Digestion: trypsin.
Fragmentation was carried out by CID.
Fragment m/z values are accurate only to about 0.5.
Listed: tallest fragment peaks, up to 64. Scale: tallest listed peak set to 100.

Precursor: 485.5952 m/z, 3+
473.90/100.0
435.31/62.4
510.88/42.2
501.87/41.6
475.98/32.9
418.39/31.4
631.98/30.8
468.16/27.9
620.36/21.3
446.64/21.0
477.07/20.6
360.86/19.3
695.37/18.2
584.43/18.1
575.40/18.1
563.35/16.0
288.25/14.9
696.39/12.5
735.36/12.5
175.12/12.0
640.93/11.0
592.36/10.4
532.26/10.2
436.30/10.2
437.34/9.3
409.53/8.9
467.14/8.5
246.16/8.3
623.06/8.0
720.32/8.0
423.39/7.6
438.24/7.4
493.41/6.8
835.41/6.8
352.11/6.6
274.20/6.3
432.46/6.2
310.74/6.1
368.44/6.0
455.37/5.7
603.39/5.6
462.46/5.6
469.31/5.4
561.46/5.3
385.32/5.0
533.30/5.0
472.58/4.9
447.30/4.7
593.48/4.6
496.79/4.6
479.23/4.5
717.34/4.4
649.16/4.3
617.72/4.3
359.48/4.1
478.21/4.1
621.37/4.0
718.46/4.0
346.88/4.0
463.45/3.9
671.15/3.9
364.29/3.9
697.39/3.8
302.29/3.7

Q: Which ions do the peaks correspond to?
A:
y3	435.31
b9++	510.88
b9-H2O++	501.87
b7++	418.39
b11-H2O++	631.98
y5	620.36
b8++	446.64
b6++	360.86
b10++	584.43
b10-H2O++	575.40
y4	563.35
y2	288.25
y6	735.36
y1	175.12
b11++	640.93
b5	592.36
y3 isotope	436.30
b6	720.32
b7	835.41
y7++	432.46
y5++	310.74
y6++	368.44
b5 isotope	593.48
y6-H2O	717.34
y5 isotope	621.37
b3	364.29

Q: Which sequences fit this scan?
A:
1) IHILDQDGQFLR (confidence 0.95)